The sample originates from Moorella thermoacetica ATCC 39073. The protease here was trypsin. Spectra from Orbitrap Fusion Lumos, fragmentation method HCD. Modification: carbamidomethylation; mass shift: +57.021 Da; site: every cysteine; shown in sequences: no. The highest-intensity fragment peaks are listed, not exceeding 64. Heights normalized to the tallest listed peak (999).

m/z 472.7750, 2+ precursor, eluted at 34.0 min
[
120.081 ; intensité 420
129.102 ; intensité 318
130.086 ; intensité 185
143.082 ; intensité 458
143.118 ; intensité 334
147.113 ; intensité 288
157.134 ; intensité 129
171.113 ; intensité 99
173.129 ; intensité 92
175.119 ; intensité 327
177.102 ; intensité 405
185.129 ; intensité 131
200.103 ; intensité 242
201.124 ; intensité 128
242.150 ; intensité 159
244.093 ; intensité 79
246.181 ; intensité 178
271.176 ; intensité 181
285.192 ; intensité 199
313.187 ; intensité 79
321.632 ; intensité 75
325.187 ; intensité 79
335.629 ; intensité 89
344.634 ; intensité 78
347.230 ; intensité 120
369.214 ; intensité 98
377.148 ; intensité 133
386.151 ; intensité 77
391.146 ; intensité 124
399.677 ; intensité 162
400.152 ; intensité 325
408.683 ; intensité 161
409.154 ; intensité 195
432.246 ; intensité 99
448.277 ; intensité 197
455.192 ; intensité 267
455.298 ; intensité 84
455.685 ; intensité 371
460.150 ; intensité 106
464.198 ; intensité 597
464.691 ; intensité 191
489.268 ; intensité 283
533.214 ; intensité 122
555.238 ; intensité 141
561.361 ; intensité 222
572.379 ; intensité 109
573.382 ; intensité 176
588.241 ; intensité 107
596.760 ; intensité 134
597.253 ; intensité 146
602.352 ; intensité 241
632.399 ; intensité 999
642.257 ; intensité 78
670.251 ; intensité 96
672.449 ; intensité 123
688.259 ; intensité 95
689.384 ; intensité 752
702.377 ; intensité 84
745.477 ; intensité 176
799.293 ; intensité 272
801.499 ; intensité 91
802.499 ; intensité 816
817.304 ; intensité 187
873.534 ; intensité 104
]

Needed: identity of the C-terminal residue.
That is lysine (K).

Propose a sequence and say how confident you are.
AAISLGGEVK
Match probability: 99%

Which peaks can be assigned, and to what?
129.102 y(1)-H2O | 130.086 y(1)-NH3 | 143.082 b(2) | 147.113 y(1) | 246.181 y(2) | 325.187 b(4)-H2O | 432.246 y(4) | 489.268 y(5) | 602.352 y(6) | 689.384 y(7)
Likely co-fragmented peptide: AAGIALTTVK (2+, m/z 472.79): 200.103 b(3) | 313.187 b(4) | 347.230 y(3) | 448.277 y(4) | 561.361 y(5) | 632.399 y(6) | 745.477 y(7) | 802.499 y(8)